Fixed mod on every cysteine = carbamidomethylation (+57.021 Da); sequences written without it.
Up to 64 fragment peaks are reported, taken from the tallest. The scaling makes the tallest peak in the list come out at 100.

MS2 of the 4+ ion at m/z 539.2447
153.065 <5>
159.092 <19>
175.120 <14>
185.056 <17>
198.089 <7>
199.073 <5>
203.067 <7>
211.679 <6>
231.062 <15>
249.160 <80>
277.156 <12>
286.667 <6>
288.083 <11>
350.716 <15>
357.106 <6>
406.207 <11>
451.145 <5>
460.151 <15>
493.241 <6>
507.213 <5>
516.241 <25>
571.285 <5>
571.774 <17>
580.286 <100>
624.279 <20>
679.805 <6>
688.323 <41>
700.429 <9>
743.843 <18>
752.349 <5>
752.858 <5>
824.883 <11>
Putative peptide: YIDDGSQSEPSCDRRPGSK (confidence 90%)
Formula: C86H136N28O35S
Theoretical neutral mass: 2152.9444 Da
Mass error: +2.5 ppm
Explained intensity: 68%
Cleavages seen: 6 of 18
Protein match: Uncharacterized protein (BN1205_080810, A0A125YTG1)
Residues: 494-512
Order taken from the database: Y1-I2, G5-S6, S8-E9, P10-D13, R14-K19
Matched peaks:
153.065 <5> = n/a
159.092 <19> = n/a
175.120 <14> = n/a
185.056 <17> = n/a
198.089 <7> = n/a
199.073 <5> = n/a
203.067 <7> = int DD-CO
211.679 <6> = n/a
231.062 <15> = int DD
249.160 <80> = a2
277.156 <12> = b2
286.667 <6> = n/a
288.083 <11> = int DDG
350.716 <15> = y6²⁺
357.106 <6> = n/a
406.207 <11> = n/a
451.145 <5> = n/a
460.151 <15> = int PSCD
493.241 <6> = n/a
507.213 <5> = b4
516.241 <25> = n/a
571.285 <5> = y10-H2O²⁺
571.774 <17> = y10-NH3²⁺
580.286 <100> = y10²⁺
624.279 <20> = n/a
679.805 <6> = y12-NH3²⁺
688.323 <41> = y12²⁺
700.429 <9> = y6
743.843 <18> = y13-NH3²⁺
752.349 <5> = y13²⁺
752.858 <5> = n/a
824.883 <11> = n/a

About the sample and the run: Species of origin: Toxoplasma gondii RH. Conditions of this sample: strain: RH; material: tachyzoites (purified from human foreskin fibroblasts); treatment: biotin 160 µM; time: 18 h; medium: D10 medium on human foreskin fibroblasts; extract: streptavidin pull-down of biotinylated proteins, on-bead trypsin digest. Peptides were generated by digestion with trypsin. Which instrument? Q Exactive.